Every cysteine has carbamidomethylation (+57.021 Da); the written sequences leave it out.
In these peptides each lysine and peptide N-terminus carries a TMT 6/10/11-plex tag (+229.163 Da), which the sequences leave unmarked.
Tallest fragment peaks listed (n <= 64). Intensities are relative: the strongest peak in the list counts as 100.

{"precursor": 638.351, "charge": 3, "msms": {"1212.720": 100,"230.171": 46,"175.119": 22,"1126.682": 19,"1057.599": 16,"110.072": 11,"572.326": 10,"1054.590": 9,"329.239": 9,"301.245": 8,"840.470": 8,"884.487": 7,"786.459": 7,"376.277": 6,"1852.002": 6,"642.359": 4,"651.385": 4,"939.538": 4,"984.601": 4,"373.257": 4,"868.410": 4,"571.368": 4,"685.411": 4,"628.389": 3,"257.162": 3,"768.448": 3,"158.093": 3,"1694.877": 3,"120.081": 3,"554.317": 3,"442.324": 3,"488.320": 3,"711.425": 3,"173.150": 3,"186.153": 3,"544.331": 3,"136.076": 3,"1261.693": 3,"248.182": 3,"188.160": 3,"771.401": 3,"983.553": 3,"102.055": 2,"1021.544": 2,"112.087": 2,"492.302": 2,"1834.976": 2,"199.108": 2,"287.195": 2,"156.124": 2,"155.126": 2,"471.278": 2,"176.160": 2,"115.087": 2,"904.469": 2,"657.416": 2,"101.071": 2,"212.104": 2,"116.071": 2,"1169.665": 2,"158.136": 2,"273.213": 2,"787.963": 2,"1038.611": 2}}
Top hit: GPSTLTAPNGHYILSR
How sure: confident
Modifications: only the fixed ones
Share of listed intensity explained: 31%
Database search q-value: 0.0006
Protein: Insulin receptor substrate 1 (IRS1, P35568)
Residues: 472-487
Species: Homo sapiens
Explained peaks: 110.072 is imm. H, 112.087 is imm. R-NH3, 136.076 is imm. Y, 158.093 is y1-NH3, 175.119 is y1, 230.171 is whole tag, 287.195 is b1, 471.278 is b3, 488.320 is y4, 544.331 is a4, 554.317 is b4-H2O, 572.326 is b4, 651.385 is y5, 657.416 is a5, 685.411 is b5, 768.448 is b6-H2O, 786.459 is b6

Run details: The origin of the sample is Homo sapiens. Conditions of this sample: strain: iPSC line with NKX2-1 GFP and SFTPC tdTomato reporters; material: iPSC-derived alveolar epithelial type 2 cells; genotype: doxycycline-inducible KRAS G12D in AAVS1; extract: whole proteome; tmt mix: doxycycline vs vehicle. Cleaved with trypsin. The mass spectrometer was Q Exactive HF-X. Note that fragments of known charge are reported as if singly charged.